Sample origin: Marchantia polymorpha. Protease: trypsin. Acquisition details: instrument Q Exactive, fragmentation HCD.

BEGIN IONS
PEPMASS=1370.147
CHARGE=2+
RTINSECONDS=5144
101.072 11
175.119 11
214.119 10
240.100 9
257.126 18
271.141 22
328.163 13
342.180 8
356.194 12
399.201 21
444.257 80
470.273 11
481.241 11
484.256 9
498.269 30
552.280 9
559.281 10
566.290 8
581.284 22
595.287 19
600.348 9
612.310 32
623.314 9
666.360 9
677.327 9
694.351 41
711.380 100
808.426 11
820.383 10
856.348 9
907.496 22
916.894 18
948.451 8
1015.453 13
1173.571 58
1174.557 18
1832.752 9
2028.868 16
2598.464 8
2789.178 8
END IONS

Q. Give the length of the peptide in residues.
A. Peptide length = 26 residues.

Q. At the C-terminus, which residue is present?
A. Arginine, written R.

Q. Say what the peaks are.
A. y1 +R (175.119) | y4 +PTA (444.257) | y5 +D (559.281) | y7 +NF (820.383) | y8 +Q (948.451) | y11 +PGA (1173.571) | y17 (1832.752) | y17++ (916.894) | y19 +PV (2028.868) | b3 +AAQ (271.141) | b4 +Q (399.201) | b5 +V (498.269) | b6 +N (612.310) | b7 +V (711.380) | b8 +P (808.426) | b9 +V (907.496) | b5-NH3 (481.241) | b6-NH3 (595.287) | b7-NH3 (694.351) | a5 (470.273) | int. VN (214.119) | int. QQ (257.126) | int. AQQ (328.163) | int. QVN (342.180) | int. QQV (356.194) | imm. Q (101.072)

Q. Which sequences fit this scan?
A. AAQQVNVPVPEGC[+57.0215]TDPGAQNFDPTAR (very strong)

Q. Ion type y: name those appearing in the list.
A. y1, y4, y5, y7, y8, y11, y17 and y19.

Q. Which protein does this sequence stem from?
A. Ribulose bisphosphate carboxylase/oxygenase activase, chloroplastic (AXG93_3242s1460, A0A176WIP6), residues 441 to 466.

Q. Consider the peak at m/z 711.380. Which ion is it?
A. The peak at m/z 711.380 comes from b7, that is, the first 7 residues (AAQQVNV), charge 1+.

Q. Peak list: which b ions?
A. b3, b4, b5, b6, b7, b8 and b9.